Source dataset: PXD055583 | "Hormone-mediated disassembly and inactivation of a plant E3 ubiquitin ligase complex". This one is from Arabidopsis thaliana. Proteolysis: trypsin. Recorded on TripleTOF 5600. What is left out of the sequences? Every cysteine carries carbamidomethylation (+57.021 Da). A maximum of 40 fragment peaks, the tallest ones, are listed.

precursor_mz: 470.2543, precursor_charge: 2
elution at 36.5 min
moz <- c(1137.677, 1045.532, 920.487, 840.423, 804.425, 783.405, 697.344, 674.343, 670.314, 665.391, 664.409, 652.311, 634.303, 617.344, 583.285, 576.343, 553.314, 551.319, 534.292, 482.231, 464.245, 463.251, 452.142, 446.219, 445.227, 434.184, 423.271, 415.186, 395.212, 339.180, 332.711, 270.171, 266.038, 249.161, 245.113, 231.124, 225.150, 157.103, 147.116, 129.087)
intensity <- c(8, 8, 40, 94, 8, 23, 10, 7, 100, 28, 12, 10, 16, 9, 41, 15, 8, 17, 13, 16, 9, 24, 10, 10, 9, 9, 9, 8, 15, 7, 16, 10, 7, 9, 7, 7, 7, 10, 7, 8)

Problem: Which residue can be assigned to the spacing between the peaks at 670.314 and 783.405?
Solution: Between the peaks lies a gap of 113.091, matching leucine or isoleucine (L/I), for which the residue mass is 113.084.

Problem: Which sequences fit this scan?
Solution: {"VGLSTSGYR": 0.99}

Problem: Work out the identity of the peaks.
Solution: y4 482.231, y5 +T 583.285, y6 +S 670.314, y7 +L 783.405, y8 +G 840.423, y6-H2O 652.311

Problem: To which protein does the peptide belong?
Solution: Tonneau 1b (Q8LGF8), residues 198 to 206.

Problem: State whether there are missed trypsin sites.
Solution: The peptide contains none.

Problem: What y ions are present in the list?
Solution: y4, y5, y6, y7 and y8.